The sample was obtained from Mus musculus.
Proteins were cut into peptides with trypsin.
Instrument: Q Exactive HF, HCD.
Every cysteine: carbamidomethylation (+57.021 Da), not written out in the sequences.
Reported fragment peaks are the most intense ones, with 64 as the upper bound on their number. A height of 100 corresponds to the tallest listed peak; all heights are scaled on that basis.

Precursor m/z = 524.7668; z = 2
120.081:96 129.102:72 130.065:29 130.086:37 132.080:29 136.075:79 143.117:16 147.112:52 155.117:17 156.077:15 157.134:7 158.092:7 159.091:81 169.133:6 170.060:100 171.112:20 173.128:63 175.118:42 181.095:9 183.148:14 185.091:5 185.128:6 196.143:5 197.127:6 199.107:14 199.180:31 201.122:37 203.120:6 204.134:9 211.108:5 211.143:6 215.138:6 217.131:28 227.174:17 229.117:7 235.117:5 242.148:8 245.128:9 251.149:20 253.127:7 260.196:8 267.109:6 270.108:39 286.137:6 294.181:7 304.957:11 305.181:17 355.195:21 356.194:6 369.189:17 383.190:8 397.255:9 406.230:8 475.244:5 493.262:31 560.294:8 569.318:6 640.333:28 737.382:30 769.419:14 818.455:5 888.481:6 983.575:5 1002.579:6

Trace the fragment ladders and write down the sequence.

Precursor m/z = 524.7668, charge = 2+, neutral mass = 1047.519 Da.

y series from the C-terminal end, starting value H2O + H+ (19.018):
y1 147.112: +128.094 = K
y2 204.134: +57.022 = G
y3 305.181: +101.047 = T
y4 406.230: +101.049 = T
y5 493.262: +87.032 = S
y6 640.333: +147.071 = F
y7 737.382: +97.049 = P
Delta (MH+ - last y): 311.14 = a gap, left open

These steps get as far as {311.14}PFSTTGK, leaving the gaps open.

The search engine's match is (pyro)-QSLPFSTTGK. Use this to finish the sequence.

311.14: (pyro)-QSL, 311.148 by calculation
Calculated mass 1047.524 Da; observed 1047.519 Da.

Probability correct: 0.99
Fragment ions: y1+ +K at 147.112; y2+ +G at 204.134; y3+ +T at 305.181; y4+ +T at 406.230; y5+ +S at 493.262; y6+ +F at 640.333; y7+ +P at 737.382; y1-H2O+ at 129.102; y1-NH3+ at 130.086; imm F at 120.081